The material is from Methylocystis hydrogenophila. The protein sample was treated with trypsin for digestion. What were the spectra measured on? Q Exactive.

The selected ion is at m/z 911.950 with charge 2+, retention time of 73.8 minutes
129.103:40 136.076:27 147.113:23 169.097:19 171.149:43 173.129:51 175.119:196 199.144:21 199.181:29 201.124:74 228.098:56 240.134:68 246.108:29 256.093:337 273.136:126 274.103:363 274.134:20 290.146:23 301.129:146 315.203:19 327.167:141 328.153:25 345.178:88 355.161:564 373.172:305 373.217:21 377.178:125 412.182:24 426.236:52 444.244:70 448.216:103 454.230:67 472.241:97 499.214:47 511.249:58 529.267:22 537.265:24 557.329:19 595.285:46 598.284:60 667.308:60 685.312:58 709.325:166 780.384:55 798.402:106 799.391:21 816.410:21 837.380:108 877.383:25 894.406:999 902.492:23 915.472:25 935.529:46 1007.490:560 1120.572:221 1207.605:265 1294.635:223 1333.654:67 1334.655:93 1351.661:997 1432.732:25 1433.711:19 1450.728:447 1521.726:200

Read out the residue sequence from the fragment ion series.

The precursor has m/z 911.950 and charge 2+, which gives a neutral mass of 1821.885 Da.

In the y series, reading runs from the C-terminus and begins at water plus a proton (19.018):
y1 175.119: +156.101 = R
y2 290.146: +115.027 = D
y3 377.178: +87.032 = S
y4 448.216: +71.038 = A
y5 595.285: +147.069 = F
y6 709.325: +114.040 = N
y7 837.380: +128.055 = Q
y8 894.406: +57.026 = G
y9 1007.490: +113.084 = L/I
y10 1120.572: +113.082 = L/I
y11 1207.605: +87.033 = S
y12 1294.635: +87.030 = S
y13 1351.661: +57.026 = G
y14 1450.728: +99.067 = V
Delta mass, final y ion to intact peptide (MH+): 372.16 = a mass that would fit W + W

Take a proton (1.007) as the start and read the b series from the N-terminus:
b? 274.103: +273.096 = possibly C(+57.02) + L/I, or S + W
b? 373.172: +99.069 = V
b? 472.241: +99.069 = V
b? 816.410: +344.169 = a gap, not read here

Sequence with mass gaps: {273.096}VVGSSLLGQNFASDR. L stands for leucine or isoleucine, which have the same mass.

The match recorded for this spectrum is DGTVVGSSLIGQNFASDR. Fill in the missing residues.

The gap of 273.096 is DGT, calculated 273.096.
Peptide mass: 1821.886 Da (calculated).

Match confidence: near certain
Labelled peaks:
- internal VV-CO, 171.149
- internal TV-CO, 173.129
- y1+, 175.119
- internal VV, 199.144
- internal TV, 201.124
- a3+, 246.108
- b3-H2O+, 256.093
- b3+, 274.103
- y2+, 290.146
- a4+, 345.178
- b4-H2O+, 355.161
- b4+, 373.172
- y3+, 377.178
- a5+, 444.244
- y4+, 448.216
- b5-H2O+, 454.230
- b5+, 472.241
- b6-H2O+, 511.249
- y5+, 595.285
- b7-H2O+, 598.284
- b8-H2O+, 685.312
- y6+, 709.325
- b9-H2O+, 798.402
- b9+, 816.410
- y7+, 837.380
- y8-NH3+, 877.383
- y8+, 894.406
- y9+, 1007.490
- y10+, 1120.572
- y11+, 1207.605
- y12+, 1294.635
- y13-H2O+, 1333.654
- y13-H2O+ M+1, 1334.655
- y13+, 1351.661
- y14-NH3+, 1433.711
- y14+, 1450.728